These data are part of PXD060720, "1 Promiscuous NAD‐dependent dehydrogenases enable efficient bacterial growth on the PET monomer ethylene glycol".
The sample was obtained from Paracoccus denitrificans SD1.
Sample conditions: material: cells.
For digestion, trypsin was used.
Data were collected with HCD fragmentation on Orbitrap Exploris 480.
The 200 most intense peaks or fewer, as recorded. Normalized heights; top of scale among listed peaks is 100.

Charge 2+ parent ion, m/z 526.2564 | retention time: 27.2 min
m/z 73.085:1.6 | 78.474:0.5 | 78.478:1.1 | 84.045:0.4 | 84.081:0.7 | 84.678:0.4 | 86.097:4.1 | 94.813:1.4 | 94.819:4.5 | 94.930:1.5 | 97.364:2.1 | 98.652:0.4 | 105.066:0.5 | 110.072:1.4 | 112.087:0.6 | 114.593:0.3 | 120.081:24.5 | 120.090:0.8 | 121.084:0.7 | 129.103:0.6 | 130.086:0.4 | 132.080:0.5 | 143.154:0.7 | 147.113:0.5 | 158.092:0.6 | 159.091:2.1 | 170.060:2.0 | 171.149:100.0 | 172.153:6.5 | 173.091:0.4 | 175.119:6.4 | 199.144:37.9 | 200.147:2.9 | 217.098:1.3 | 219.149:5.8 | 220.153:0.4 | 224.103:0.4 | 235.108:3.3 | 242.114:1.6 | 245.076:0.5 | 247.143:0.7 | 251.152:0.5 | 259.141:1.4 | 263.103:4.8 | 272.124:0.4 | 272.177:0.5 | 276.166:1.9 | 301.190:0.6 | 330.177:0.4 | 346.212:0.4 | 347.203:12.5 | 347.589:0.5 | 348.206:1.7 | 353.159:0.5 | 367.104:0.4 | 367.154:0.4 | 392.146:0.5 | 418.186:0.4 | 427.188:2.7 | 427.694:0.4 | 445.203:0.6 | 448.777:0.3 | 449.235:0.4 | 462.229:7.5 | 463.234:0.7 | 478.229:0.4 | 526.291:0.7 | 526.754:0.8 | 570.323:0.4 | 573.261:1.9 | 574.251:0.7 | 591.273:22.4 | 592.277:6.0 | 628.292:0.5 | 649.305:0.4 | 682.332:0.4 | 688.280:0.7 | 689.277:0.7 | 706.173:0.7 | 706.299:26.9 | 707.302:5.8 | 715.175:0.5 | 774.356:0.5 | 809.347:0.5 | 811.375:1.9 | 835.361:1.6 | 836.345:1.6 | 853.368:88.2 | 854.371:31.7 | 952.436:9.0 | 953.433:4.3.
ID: VVFDEDATR
Confidence in the match: 0.99
Theoretical neutral mass: 1050.4982 Da; Precursor error: +0.1 ppm; Matched intensity: 90%; Bond coverage: 8 of 8; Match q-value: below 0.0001; Taxon: Paracoccus denitrificans; Neutral mass: 1050.498 Da; Order taken from the database: none
Peak labels:
| m/z | ion |
|---|---|
| 84.045 | imm(E-H2O) |
| 112.087 | imm(R-NH3) |
| 120.081 | imm(F) |
| 121.084 | imm(F) 13C |
| 158.092 | y1-NH3 |
| 171.149 | a2 |
| 172.153 | a2 13C |
| 173.091 | int. AT |
| 175.119 | y1 |
| 199.144 | b2 |
| 200.147 | b2 13C |
| 219.149 | int. VF-CO |
| 220.153 | int. VF-CO 13C |
| 235.108 | int. FD-CO |
| 245.076 | int. DE |
| 247.143 | int. VF |
| 259.141 | y2-NH3 |
| 263.103 | int. FD |
| 276.166 | y2 |
| 330.177 | y3-NH3 |
| 346.212 | b3 |
| 347.203 | y3 |
| 348.206 | y3 13C |
| 392.146 | int. FDE |
| 418.186 | y7-H2O 2+ |
| 427.188 | y7 2+ |
| 427.694 | y7 2+ 13C |
| 445.203 | y4-NH3 |
| 462.229 | y4 |
| 463.234 | y4 13C |
| 573.261 | y5-H2O |
| 574.251 | y5-NH3 |
| 591.273 | y5 |
| 592.277 | y5 13C |
| 706.299 | y6 |
| 707.302 | y6 13C |
| 835.361 | y7-H2O |
| 836.345 | y7-NH3 |
| 853.368 | y7 |
| 854.371 | y7 13C |
| 952.436 | y8 |
| 953.433 | y8 13C |